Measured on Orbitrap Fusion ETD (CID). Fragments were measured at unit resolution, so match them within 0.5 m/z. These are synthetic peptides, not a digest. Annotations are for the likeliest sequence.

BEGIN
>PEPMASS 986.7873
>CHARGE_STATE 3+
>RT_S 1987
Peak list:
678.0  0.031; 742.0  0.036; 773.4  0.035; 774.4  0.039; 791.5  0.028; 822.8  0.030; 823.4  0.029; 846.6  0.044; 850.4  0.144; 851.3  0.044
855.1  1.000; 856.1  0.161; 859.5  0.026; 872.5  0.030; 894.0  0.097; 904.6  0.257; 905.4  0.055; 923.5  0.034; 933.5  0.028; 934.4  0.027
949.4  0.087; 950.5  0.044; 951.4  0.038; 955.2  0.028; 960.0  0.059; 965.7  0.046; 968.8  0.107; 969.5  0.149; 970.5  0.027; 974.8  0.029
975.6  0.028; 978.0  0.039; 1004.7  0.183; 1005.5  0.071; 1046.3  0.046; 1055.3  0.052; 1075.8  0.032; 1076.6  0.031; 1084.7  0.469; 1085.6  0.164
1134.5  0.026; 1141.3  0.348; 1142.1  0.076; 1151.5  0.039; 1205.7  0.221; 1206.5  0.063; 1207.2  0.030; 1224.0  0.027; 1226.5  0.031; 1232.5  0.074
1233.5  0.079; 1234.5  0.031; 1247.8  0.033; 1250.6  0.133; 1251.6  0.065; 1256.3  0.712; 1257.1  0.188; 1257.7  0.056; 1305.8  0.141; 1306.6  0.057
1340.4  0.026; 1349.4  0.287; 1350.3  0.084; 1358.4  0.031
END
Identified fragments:
mz,ion
855.1,y14++
1256.3,y21++
1084.7,y18++
1141.3,y19++
1349.4,y23++ or b23-H2O++
904.6,y15++
1205.7,y20++
1004.7,y17++
850.4,y7+
1305.8,y22++
1250.6,b11+
968.8,y16++
949.4,y8+
1232.5,b11-H2O+
1251.6,b11+ iso1
851.3,y7+ iso1
950.5,y8+ iso1
1151.5,b10+
742.0,y12++
773.4,b7-H2O+
1226.5,y10+
791.5,b7+
1134.5,b10-NH3+
Top candidate: FNSVTELC(+57.02)AEVPEQKNYVGM(+15.99)QNC(+57.02)PK
Conf.: 99%
Other possibilities: none in contention
Modified residues: carbamidomethylation on C8, oxidation on M20 and carbamidomethylation on C23 | Calculated mass: 2957.3358 Da | Precursor mass error: +1.5 ppm | Matched intensity: 67% | Cleavages seen: 13 of 24 | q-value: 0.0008 | Neutral mass: 2957.340 Da | Order not shown by the fragments: F1-S3, P12-E13, Q14-K15, N16-Y17, G19-K25